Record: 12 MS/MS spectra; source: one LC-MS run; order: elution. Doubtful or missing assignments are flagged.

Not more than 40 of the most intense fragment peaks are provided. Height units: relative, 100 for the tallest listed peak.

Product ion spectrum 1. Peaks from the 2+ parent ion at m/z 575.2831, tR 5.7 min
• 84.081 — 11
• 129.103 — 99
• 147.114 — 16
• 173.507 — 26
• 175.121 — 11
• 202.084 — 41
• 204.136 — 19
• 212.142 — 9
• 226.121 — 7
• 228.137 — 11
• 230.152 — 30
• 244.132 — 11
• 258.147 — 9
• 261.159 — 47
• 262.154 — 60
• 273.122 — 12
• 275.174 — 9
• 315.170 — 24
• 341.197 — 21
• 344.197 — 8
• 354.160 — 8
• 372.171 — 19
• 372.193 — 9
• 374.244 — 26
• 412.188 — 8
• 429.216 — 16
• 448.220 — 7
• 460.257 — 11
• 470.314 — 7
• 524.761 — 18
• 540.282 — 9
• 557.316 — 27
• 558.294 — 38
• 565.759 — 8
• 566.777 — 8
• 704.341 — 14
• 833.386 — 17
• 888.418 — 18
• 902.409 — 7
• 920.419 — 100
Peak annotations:
  175.121 y1 +R
  262.154 y2 +S
  448.220 y4 +AD
  704.341 y6 +QQ
  833.386 y7 +E
  920.419 y8 +S
  524.761 y9^2 +K
  230.152 b2 +TK
  888.418 b8
  902.409 y8-18
  212.142 b2-18
  566.777 precursor-17^2
  84.081 K-17 immonium
Shortlist:
1. TKSEQQADSR | 99%
Molecular formula: C44H76N16O20
Monoisotopic mass: 1148.5422 Da

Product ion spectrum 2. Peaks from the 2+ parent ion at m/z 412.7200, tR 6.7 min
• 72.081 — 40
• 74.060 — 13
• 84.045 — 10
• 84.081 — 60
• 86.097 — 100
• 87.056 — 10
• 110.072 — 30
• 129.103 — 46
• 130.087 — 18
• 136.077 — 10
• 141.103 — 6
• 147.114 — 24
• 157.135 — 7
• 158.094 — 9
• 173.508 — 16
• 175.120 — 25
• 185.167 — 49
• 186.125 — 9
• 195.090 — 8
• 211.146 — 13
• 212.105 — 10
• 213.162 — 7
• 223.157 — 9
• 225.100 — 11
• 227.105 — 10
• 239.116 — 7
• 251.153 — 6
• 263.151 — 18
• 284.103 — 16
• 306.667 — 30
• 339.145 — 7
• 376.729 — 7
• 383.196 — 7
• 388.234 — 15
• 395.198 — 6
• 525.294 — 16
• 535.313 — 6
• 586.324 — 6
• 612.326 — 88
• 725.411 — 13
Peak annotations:
  147.114 y1 +K
  586.324 y5
  239.116 b2 +TH
  129.103 y1-18
  130.087 y1-17
  74.060 a1
  84.081 K-17 immonium
  86.097 L/I immonium
  87.056 N immonium
  110.072 H immonium
Shortlist:
1. THPNIDK | 75%

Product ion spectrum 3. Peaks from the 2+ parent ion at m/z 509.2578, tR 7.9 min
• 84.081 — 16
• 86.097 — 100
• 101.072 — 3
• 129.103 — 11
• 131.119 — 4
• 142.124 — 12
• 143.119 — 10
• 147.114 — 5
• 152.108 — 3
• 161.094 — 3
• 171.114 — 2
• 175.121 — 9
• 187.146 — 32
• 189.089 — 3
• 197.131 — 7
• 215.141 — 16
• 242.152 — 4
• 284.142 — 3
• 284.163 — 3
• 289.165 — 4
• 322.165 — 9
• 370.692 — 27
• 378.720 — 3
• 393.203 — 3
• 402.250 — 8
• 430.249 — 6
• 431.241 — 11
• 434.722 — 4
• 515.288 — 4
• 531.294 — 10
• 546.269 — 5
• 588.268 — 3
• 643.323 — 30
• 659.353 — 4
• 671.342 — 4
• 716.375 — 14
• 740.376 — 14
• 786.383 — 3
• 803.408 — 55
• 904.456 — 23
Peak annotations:
  147.114 y1 +K
  430.249 y3 +PW
  588.268 b5
  129.103 y1-18
  84.081 K-17 immonium
Shortlist:
1. KTENDPWK | 85%
Molecular formula: C45H68N12O15
Monoisotopic mass: 1016.4927 Da

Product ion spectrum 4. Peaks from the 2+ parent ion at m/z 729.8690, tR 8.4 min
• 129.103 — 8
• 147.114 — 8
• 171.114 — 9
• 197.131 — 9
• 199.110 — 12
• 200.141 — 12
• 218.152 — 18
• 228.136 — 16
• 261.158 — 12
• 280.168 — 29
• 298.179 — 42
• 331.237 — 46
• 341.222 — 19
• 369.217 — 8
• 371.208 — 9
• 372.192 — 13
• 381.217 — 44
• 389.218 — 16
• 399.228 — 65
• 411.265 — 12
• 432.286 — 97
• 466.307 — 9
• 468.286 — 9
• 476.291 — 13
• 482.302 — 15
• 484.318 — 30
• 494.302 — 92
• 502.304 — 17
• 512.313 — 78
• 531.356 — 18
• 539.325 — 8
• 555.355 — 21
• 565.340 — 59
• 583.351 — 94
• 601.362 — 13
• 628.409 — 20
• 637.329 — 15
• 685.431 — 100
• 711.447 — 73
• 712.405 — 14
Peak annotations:
  637.329 y12^2
Shortlist:
1. NAPSGTLVGDKEDR | 60%

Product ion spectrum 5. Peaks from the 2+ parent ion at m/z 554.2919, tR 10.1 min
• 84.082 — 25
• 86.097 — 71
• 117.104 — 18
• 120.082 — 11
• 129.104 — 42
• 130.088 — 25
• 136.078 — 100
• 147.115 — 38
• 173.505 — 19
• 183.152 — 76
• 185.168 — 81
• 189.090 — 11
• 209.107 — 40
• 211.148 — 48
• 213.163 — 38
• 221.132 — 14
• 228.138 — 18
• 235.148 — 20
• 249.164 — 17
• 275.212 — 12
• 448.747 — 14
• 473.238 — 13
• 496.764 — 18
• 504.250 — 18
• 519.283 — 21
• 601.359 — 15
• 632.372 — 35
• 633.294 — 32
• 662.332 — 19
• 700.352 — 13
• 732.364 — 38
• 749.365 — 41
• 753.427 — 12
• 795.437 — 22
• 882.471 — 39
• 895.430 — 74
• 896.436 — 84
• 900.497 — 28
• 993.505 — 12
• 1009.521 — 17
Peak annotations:
  147.115 y1 +K
  504.250 y4 +NQD
  633.294 y5 +E
  732.364 y6 +V
  895.430 y7 +Y
  213.163 b2 +VL
  129.104 y1-18
  130.088 y1-17
  185.168 a2
  84.082 K-17 immonium
  86.097 L/I immonium
  136.078 Y immonium
  896.436 y7 13C
Shortlist:
1. VLYVENQDK | 99%
Molecular formula: C49H78N12O17
Monoisotopic mass: 1106.5608 Da

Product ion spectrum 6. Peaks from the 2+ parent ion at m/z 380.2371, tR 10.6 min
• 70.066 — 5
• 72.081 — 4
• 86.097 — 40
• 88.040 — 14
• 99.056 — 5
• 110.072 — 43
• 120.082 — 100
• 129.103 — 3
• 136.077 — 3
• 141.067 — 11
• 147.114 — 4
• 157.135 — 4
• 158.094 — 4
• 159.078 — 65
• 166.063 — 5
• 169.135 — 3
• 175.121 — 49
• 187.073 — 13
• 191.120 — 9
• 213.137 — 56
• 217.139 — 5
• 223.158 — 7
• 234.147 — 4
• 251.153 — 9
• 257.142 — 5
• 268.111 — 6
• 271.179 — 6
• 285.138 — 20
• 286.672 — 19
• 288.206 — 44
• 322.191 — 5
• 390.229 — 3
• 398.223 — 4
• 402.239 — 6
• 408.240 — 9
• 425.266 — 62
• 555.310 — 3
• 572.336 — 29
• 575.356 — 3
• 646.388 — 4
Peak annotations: -
Shortlist: no peptide assigned

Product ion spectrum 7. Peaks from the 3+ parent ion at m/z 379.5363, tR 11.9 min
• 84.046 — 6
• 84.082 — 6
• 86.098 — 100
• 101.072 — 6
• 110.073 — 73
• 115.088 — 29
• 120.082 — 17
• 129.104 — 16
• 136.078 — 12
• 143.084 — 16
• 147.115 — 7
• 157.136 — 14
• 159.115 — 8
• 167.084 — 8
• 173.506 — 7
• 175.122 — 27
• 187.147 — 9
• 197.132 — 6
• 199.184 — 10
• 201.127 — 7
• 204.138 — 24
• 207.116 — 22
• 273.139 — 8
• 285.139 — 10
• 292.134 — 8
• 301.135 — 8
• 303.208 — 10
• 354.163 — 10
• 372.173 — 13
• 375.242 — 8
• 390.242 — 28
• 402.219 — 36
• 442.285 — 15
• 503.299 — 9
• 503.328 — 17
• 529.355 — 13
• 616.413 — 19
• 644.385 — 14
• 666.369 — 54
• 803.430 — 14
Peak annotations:
  175.122 y1 +R
  375.242 y3 +VT
  503.299 y4 +Q
  666.369 y5 +Y
  803.430 y6 +H
  402.219 y6^2
  159.115 a2
  354.163 internal SFH-18
  372.173 internal SFH
  84.046 Q-17 immonium
  101.072 Q immonium
  110.073 H immonium
  120.082 F immonium
  136.078 Y immonium
Shortlist:
1. VSFHYQVTR | 99%
Molecular formula: C52H77N15O14
Monoisotopic mass: 1135.5774 Da
Likely co-fragmented peptide: AALLSVGK (2+), giving b2 143.084, y1 147.115, y2 204.138, y3 303.208, y4 390.242, y5 503.328, y6 616.413

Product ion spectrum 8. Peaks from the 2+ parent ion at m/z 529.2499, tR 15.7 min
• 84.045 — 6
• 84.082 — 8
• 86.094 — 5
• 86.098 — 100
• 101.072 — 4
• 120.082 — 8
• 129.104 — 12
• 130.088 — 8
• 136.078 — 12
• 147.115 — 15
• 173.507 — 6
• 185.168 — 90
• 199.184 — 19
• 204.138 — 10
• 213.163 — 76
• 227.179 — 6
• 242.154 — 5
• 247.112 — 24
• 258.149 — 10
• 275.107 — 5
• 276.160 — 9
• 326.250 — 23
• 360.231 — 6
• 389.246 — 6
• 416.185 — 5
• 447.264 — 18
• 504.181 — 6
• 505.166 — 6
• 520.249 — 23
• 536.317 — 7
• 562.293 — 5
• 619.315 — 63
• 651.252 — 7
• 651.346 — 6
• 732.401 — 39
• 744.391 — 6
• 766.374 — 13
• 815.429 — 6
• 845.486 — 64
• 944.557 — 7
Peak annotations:
  147.115 y1 +K
  276.160 y2 +E
  389.246 y3 +L
  536.317 y4 +F
  651.346 y5 +D
  766.374 y6 +D
  129.104 y1-18
  130.088 y1-17
  258.149 y2-18
  275.107 b2-17
  504.181 b4-18
  505.166 b4-17
  651.252 b5-18
  101.072 a1
  520.249 precursor-18^2
  84.045 E-18 immonium
  84.082 K-17 immonium
  86.098 L/I immonium
  120.082 F immonium
  136.078 Y immonium
Shortlist:
1. QYDDFLEK | 99%
Molecular formula: C48H68N10O17
Monoisotopic mass: 1056.4764 Da

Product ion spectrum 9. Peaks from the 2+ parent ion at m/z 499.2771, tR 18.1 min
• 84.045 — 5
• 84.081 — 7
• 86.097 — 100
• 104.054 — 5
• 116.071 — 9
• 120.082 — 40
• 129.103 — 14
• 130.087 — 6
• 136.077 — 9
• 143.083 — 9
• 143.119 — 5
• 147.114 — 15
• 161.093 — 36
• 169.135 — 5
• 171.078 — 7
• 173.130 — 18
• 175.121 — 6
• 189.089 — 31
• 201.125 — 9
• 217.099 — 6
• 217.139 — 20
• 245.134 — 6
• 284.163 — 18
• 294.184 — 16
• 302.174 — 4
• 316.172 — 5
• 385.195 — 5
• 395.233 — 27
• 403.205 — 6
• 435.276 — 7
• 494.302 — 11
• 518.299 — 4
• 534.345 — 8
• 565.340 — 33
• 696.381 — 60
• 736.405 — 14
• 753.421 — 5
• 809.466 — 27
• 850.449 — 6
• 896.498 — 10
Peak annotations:
  147.114 y1 +K
  494.302 y4 +FLS
  753.421 y7 +TAS
  245.134 b2 +MI
  129.103 y1-18
  130.087 y1-17
  217.139 a2
  84.081 K-17 immonium
  86.097 L/I immonium
  104.054 M immonium
  120.082 F immonium
Shortlist:
1. MITASFLSK | 90%
Molecular formula: C45H76N10O13S
Monoisotopic mass: 996.5314 Da

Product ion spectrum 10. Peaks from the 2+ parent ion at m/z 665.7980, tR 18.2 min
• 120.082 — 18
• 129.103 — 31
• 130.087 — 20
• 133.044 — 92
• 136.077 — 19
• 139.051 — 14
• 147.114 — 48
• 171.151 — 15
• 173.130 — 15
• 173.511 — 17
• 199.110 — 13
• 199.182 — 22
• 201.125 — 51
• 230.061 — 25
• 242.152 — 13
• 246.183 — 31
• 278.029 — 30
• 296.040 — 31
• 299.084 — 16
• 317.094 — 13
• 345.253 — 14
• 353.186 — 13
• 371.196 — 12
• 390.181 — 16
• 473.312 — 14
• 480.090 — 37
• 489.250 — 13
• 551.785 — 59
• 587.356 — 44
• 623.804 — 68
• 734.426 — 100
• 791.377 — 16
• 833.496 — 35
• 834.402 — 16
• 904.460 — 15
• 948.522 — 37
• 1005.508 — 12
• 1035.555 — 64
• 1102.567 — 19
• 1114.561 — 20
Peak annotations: -
Shortlist: no reliable match

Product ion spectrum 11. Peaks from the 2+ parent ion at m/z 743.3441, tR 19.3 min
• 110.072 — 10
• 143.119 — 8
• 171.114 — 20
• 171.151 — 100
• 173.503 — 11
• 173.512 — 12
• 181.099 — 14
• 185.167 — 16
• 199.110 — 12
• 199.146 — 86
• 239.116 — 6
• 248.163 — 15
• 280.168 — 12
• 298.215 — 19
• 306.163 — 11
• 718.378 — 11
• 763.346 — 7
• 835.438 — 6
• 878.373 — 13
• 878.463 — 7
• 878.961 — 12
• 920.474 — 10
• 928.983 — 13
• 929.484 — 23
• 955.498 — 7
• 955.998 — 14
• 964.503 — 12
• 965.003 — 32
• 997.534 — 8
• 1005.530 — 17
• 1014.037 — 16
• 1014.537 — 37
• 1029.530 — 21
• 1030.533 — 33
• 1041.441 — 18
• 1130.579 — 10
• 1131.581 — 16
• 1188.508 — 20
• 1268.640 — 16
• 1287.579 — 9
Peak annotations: -
Shortlist: unassigned

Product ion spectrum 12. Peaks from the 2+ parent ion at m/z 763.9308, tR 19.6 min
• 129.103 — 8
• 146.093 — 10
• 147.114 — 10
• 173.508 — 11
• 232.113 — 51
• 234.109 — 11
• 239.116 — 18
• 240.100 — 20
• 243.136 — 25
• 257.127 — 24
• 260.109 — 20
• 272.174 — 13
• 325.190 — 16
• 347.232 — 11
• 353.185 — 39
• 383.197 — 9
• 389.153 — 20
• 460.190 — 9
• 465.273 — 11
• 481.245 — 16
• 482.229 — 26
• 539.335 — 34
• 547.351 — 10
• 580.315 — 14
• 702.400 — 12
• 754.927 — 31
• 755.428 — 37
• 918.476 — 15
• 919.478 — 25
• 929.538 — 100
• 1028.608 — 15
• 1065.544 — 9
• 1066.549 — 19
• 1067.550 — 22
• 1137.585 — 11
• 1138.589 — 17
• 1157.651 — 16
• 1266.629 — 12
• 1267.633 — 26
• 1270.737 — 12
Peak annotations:
  147.114 y1 +K
  1028.608 y8
  1157.651 y9 +E
  1270.737 y10 +L
  257.127 b2 +QQ
  129.103 y1-18
  239.116 b2-18
  240.100 b2-17
  353.185 b3-17
  481.245 b4-18
  482.229 b4-17
  754.927 precursor-18^2
  755.428 precursor-18^2 13C
Shortlist:
1. QQLELERRQQAK | 90%
Molecular formula: C63H111N23O21
Monoisotopic mass: 1525.8325 Da

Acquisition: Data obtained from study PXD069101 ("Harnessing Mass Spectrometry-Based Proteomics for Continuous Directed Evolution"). Species: Saccharomyces cerevisiae. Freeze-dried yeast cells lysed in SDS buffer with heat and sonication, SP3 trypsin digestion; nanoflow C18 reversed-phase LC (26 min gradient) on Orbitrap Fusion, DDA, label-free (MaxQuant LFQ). The digest was prepared with trypsin. Frag. method: HCD.